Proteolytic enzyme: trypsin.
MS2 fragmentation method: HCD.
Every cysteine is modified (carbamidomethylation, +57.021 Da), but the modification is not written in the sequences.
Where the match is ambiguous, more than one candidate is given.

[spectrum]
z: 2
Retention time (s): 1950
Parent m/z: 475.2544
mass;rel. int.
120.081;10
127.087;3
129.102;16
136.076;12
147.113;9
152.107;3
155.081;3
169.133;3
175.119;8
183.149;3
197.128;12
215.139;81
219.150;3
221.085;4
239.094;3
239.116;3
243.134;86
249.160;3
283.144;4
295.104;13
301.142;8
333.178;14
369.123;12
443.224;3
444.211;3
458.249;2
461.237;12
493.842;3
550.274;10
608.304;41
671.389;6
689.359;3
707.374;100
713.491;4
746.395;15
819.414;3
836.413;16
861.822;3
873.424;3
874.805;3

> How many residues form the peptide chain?
8 residues.

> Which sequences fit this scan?
LEVFQGEK
Match probability: 99%
Alternative assignments: nothing close

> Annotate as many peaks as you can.
y6 (707.374), b2 (243.134), a2 (215.139), y5 (608.304), y1-H2O (129.102), y7 (836.413), y3 (333.178), y4 (461.237), imm. F (120.081), y1 (147.113), y4-NH3 (444.211), y4-H2O (443.224), y6-H2O (689.359)

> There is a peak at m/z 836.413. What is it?
The peak at m/z 836.413 is assigned to y7, which represents the last 7 residues (EVFQGEK), charge 1+.

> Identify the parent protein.
cGMP-dependent protein kinase 2 (PRKG2, Q13237), residues 213 to 220.

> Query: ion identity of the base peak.
m/z 707.374 corresponds to y6, i.e. the last 6 residues (VFQGEK), charge 1+.

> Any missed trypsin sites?
No, none.